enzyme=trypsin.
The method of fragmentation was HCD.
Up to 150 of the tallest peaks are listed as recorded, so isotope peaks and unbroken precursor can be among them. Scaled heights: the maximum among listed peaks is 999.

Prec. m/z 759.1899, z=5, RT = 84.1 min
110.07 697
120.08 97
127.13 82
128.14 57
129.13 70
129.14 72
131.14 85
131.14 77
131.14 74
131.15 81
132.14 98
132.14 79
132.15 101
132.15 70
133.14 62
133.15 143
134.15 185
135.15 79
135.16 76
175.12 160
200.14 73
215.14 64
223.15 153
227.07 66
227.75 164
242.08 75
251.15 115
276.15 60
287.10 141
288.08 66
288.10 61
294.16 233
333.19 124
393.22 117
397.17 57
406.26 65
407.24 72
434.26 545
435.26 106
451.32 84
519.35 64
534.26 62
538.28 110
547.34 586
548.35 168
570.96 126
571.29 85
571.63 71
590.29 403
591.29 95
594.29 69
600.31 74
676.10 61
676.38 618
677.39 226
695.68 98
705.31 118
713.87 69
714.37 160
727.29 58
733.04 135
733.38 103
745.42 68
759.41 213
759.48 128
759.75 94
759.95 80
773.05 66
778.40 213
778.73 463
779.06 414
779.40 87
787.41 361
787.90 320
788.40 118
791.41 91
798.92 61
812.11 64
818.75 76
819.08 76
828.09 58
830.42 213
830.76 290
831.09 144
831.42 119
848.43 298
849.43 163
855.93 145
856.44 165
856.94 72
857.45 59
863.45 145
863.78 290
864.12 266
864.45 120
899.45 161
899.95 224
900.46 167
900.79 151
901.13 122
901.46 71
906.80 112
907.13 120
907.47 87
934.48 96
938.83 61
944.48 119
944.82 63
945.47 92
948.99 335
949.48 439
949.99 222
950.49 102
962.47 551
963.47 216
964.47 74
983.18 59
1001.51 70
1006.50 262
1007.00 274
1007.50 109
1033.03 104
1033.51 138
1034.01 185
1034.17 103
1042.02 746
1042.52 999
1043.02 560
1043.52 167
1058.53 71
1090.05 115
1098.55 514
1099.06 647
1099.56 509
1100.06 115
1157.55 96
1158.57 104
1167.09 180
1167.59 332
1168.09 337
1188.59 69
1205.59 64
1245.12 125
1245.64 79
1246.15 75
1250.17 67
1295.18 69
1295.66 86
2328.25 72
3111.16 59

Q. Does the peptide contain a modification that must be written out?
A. Yes, the peptide is modified: a TMTpro tag on the N-terminus and deamidation on N4.

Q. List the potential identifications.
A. (+304.21)-ELEN(+0.98)GNLEVGVHIADVSHFIRPGNALDQESAR
Posterior probability: 99%
Also possible: none in contention

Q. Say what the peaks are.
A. 110.07 (H immonium), 120.08 (F immonium), 127.13 (reporter ion), 128.14 (reporter ion), 129.13 (reporter ion), 129.14 (reporter ion), 131.14 (reporter ion), 131.14 (reporter ion), 131.14 (reporter ion), 131.15 (reporter ion), 132.14 (reporter ion), 132.14 (reporter ion), 132.15 (reporter ion), 132.15 (reporter ion), 133.14 (reporter ion), 133.15 (reporter ion), 134.15 (reporter ion), 135.15 (reporter ion), 135.16 (reporter ion), 175.12 (y1), 223.15 (int HI-CO), 251.15 (int HI), 287.10 (int N(+0.98)GN), 288.10 (int N(+0.98)GN isotope), 294.16 (int GVH), 333.19 (y3), 393.22 (int VGVH), 406.26 (a1), 407.24 (int GVHI), 434.26 (b1), 435.26 (b1 isotope), 519.35 (a2), 547.34 (b2), 548.35 (b2 isotope), 570.96 (y15³⁺), 571.29 (y15³⁺ isotope), 571.63 (y15³⁺ 2nd isotope), 590.29 (y5), 591.29 (y5 isotope), 676.38 (b3), 677.39 (b3 isotope), 705.31 (y6), 713.87 (y13²⁺), 778.40 (y21³⁺), 778.73 (y21³⁺ isotope), 779.06 (y21³⁺ 2nd isotope), 779.40 (y21³⁺ 3rd isotope), 787.41 (y14²⁺), 787.90 (y14²⁺ isotope), 788.40 (y14²⁺ 2nd isotope), 791.41 (b4), 798.92 (b12²⁺), 830.42 (y23³⁺), 830.76 (y23³⁺ isotope), 831.09 (y23³⁺ 2nd isotope), 831.42 (y23³⁺ 3rd isotope), 848.43 (b5), 849.43 (b5 isotope), 855.93 (y15²⁺), 856.44 (y15²⁺ isotope), 856.94 (y15²⁺ 2nd isotope), 857.45 (y15²⁺ 3rd isotope), 863.45 (y24³⁺), 863.78 (y24³⁺ isotope), 864.12 (y24³⁺ 2nd isotope), 864.45 (y24³⁺ 3rd isotope), 899.45 (y16²⁺), 899.95 (y16²⁺ isotope), 900.46 (y16²⁺ 2nd isotope), 934.48 (a6), 944.48 (b6-H2O), 945.47 (b6-H2O isotope), 948.99 (y17²⁺), 949.48 (y17²⁺ isotope), 949.99 (y17²⁺ 2nd isotope), 950.49 (y17²⁺ 3rd isotope), 962.47 (b6), 963.47 (b6 isotope), 964.47 (b6 2nd isotope), 1006.50 (y18²⁺), 1007.00 (y18²⁺ isotope), 1007.50 (y18²⁺ 2nd isotope), 1033.03 (b17-NH3²⁺), 1033.51 (y19-NH3²⁺), 1034.01 (y19-NH3²⁺ isotope), 1042.02 (y19²⁺), 1042.52 (y19²⁺ isotope), 1043.02 (y19²⁺ 2nd isotope), 1043.52 (y19²⁺ 3rd isotope), 1058.53 (b7-NH3), 1090.05 (y20-NH3²⁺), 1098.55 (y20²⁺), 1099.06 (y20²⁺ isotope), 1099.56 (y20²⁺ 2nd isotope), 1100.06 (y20²⁺ 3rd isotope), 1157.55 (y11), 1158.57 (y21-NH3²⁺), 1167.09 (y21²⁺), 1167.59 (y21²⁺ isotope), 1168.09 (y21²⁺ 2nd isotope), 1245.12 (y23²⁺)